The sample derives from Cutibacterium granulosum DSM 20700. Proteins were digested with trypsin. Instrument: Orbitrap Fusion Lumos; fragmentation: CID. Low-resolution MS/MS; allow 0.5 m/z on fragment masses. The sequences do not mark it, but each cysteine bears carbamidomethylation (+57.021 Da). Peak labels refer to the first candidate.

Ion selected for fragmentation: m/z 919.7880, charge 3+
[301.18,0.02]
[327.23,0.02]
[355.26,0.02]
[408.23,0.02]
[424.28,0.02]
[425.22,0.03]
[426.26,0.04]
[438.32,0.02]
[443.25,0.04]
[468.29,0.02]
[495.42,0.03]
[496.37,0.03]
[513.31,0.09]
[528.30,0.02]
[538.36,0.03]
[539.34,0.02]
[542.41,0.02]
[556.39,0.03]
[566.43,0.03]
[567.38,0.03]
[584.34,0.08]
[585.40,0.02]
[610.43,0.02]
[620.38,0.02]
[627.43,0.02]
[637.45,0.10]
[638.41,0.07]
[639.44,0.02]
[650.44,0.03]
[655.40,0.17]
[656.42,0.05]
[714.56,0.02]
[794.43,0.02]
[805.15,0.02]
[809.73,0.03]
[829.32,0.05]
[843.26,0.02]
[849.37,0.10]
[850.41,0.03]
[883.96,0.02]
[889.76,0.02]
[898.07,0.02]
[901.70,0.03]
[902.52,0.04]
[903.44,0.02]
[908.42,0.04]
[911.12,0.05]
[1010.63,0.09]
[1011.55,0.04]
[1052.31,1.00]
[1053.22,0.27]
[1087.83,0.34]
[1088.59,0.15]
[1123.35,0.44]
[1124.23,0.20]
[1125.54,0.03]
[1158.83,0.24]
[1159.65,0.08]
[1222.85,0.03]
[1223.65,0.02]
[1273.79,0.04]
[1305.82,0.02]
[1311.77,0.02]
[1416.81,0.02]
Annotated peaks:
* 911.12 = y16++
* 1052.31 = y19++ +PGQ
* 1087.83 = y20++ +A
* 1123.35 = y21++ +A
* 1158.83 = y22++ +A
* 1222.85 = y23++ +Q
* 849.37 = y24+++ +T
* 513.31 = b5
* 584.34 = b6 +A
* 655.40 = b7 +A
* 424.28 = b4-H2O
* 425.22 = b4-NH3
* 495.42 = b5-H2O
* 496.37 = b5-NH3
* 566.43 = b6-H2O
* 637.45 = b7-H2O
* 556.39 = a6
* 627.43 = a7
* 585.40 = b6 iso1
* 656.42 = b7 iso1
Putative peptide: LVTQAAAPGQMVAVDSEHSAFAQCLR
Confidence: 90%
Close rivals: none in contention
Mods: only the fixed ones | Elemental formula: C117H189N35O38S2 | Error: +1.7 ppm | Bond coverage: 7 of 25 | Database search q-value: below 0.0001 | Taxon: Cutibacterium granulosum | Precursor neutral mass: 2756.342 Da